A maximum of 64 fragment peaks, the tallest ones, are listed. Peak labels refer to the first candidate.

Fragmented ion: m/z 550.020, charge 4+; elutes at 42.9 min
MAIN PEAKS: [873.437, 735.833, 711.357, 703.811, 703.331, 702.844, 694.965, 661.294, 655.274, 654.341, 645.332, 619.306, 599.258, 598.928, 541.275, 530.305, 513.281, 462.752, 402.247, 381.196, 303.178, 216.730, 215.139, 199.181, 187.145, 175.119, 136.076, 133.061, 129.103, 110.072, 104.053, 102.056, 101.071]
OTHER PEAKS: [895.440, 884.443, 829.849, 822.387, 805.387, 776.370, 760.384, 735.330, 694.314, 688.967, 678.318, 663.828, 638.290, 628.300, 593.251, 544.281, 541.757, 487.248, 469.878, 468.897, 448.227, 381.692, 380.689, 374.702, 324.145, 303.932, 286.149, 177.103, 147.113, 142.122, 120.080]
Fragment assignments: [(101.07, "immonium Q"), (102.06, "immonium E"), (104.05, "immonium M"), (110.07, "immonium H"), (175.12, "y1"), (286.15, "y2-NH3"), (303.18, "y2"), (402.25, "y3"), (513.28, "y4-NH3"), (530.31, "y4"), (628.30, "y5-NH3"), (645.33, "y5"), (654.34, "b11 2+"), (702.84, "b12-NH3 2+"), (711.36, "b12 2+"), (776.37, "y6"), (805.39, "b7-NH3")]
What it could be:
1. KAENHELKVEENMDQVQR [90%]
Chemical formula: C90H149N29O33S; Monoisotopic mass: 2196.0593 Da; Explained intensity: 36%; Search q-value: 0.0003; Protein match: Polypeptide N-acetylgalactosaminyltransferase 5 (Galnt5, Q8C102); Residues: 89-106

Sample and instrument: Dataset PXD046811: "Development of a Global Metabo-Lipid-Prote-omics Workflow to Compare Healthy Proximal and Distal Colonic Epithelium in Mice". Origin (species): Mus musculus. Sample details: genotype: wild type; health: healthy. Proteolysis: trypsin. Mass spectrometer Q Exactive HF-X, fragmentation HCD.